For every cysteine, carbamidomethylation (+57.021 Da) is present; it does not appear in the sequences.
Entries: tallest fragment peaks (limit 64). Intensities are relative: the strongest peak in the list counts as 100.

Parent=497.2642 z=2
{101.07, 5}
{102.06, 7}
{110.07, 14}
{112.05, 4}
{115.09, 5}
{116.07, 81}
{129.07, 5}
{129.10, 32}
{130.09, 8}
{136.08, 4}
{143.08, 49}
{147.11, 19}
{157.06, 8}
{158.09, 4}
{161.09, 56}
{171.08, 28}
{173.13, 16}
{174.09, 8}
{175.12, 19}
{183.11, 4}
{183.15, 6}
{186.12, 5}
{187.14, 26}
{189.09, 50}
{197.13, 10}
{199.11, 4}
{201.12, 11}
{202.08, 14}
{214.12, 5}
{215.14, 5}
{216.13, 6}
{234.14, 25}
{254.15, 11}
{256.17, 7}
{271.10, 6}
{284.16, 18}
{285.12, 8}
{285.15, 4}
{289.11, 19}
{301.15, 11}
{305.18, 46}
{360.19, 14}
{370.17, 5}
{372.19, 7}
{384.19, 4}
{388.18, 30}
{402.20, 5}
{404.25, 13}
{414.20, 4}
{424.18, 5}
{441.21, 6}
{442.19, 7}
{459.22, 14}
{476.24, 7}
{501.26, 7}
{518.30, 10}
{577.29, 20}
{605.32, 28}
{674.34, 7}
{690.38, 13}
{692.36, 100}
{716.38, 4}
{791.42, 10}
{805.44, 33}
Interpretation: STISSNVASK [near certain, 99%]
Elemental formula: C40H72N12O17
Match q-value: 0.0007
Protein: Keratin, type II cytoskeletal 2 epidermal (KRT2, P35908)
Observed mass: 992.514 Da
Order not fixed by the main ion series: S1-T2
What each peak is:
{101.07, 5} (none)
{102.06, 7} (none)
{110.07, 14} (none)
{112.05, 4} (none)
{115.09, 5} (none)
{116.07, 81} (none)
{129.07, 5} (none)
{129.10, 32} (y1-H2O)
{130.09, 8} (y1-NH3)
{136.08, 4} (none)
{143.08, 49} (none)
{147.11, 19} (y1)
{157.06, 8} (none)
{158.09, 4} (none)
{161.09, 56} (a2)
{171.08, 28} (b2-H2O)
{173.13, 16} (IS-CO internal)
{174.09, 8} (SN-CO internal)
{175.12, 19} (none)
{183.11, 4} (IS-H2O internal)
{183.15, 6} (none)
{186.12, 5} (NV-CO internal)
{187.14, 26} (TI-CO internal)
{189.09, 50} (b2)
{197.13, 10} (TI-H2O internal)
{199.11, 4} (none)
{201.12, 11} (IS internal)
{202.08, 14} (SN internal)
{214.12, 5} (NV internal)
{215.14, 5} (TI internal)
{216.13, 6} (y2-H2O)
{234.14, 25} (y2)
{254.15, 11} (none)
{256.17, 7} (none)
{271.10, 6} (SSN-H2O internal)
{284.16, 18} (b3-H2O)
{285.12, 8} (none)
{285.15, 4} (NVA internal)
{289.11, 19} (SSN internal)
{301.15, 11} (SNV internal)
{305.18, 46} (y3)
{360.19, 14} (none)
{370.17, 5} (none)
{372.19, 7} (SNVA internal)
{384.19, 4} (none)
{388.18, 30} (SSNV internal)
{402.20, 5} (ISSN internal)
{404.25, 13} (y4)
{414.20, 4} (none)
{424.18, 5} (none)
{441.21, 6} (none)
{442.19, 7} (none)
{459.22, 14} (none)
{476.24, 7} (none)
{501.26, 7} (y5-NH3)
{518.30, 10} (y5)
{577.29, 20} (none)
{605.32, 28} (y6)
{674.34, 7} (y7-H2O)
{690.38, 13} (none)
{692.36, 100} (y7)
{716.38, 4} (none)
{791.42, 10} (none)
{805.44, 33} (y8)

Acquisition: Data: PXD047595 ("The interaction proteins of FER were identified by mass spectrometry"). This one is from Arabidopsis thaliana. Digestion was done with trypsin. The instrument was Q Exactive Plus, and the fragmentation method was HCD.